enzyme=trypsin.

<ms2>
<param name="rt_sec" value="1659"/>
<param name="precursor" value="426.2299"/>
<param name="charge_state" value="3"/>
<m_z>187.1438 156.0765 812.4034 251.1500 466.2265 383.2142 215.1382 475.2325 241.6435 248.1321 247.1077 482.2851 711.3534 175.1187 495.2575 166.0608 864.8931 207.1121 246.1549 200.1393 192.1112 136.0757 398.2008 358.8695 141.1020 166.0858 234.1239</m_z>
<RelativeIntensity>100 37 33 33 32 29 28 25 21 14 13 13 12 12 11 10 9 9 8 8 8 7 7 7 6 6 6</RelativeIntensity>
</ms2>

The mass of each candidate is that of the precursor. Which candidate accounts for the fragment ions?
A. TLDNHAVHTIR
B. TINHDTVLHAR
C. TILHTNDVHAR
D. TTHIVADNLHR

C = TILHTNDVHAR. Totals of matched b and y ions: 2 for A, 5 for B, 11 for C and 1 for D.

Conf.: 0.99
Annotated peaks: 175.1187 y1, 246.1549 y2, 383.2142 y3, 192.1112 y3++, 482.2851 y4, 241.6435 y4++, 711.3534 y6, 812.4034 y7, 475.2325 y8++, 215.1382 b2, 398.2008 b7++, 466.2265 y8-H2O++, 187.1438 a2, 251.1500 internal LH